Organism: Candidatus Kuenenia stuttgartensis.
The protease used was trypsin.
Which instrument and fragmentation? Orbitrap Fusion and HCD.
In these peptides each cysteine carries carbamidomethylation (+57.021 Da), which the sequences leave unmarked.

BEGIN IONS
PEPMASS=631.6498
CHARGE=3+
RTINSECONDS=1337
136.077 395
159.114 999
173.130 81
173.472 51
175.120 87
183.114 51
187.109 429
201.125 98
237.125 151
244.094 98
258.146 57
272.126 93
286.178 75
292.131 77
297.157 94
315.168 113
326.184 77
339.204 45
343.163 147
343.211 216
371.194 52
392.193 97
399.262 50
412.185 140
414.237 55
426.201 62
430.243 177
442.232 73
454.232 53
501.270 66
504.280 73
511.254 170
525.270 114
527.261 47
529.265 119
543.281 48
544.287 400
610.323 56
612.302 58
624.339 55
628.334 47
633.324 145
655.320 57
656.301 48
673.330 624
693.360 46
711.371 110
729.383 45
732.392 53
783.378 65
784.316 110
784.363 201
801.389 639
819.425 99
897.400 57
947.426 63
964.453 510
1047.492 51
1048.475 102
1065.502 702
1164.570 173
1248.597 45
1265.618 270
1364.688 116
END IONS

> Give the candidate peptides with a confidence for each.
SVADGVVTVTYQENSPAR
Conf.: confident, 99%

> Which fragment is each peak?
y1	175.120
y3	343.211
y4	430.243
y5	544.287
y6	673.330
y7	801.389
y8	964.453
y9	1065.502
y10	1164.570
y11	1265.618
y12	1364.688
b2	187.109
b3	258.146
b6	529.265
b7	628.334
b8	729.383
y3-NH3	326.184
y5-NH3	527.261
y6-H2O	655.320
y6-NH3	656.301
y7-H2O	783.378
y7-NH3	784.363
y7-H2O++	392.193
y8-NH3	947.426
y9-H2O	1047.492
y9-NH3	1048.475
y11-NH3	1248.597
b5-H2O	412.185
b6-H2O	511.254
b7-H2O	610.323
b8-H2O	711.371
a2	159.114
a6	501.270
int. VT-CO	173.130
int. VT-H2O	183.114
int. VT	201.125
int. EN	244.094
int. DGV	272.126
int. YQ	292.131
int. VADG	343.163
int. DGVV	371.194
int. VVTV	399.262
imm Y	136.077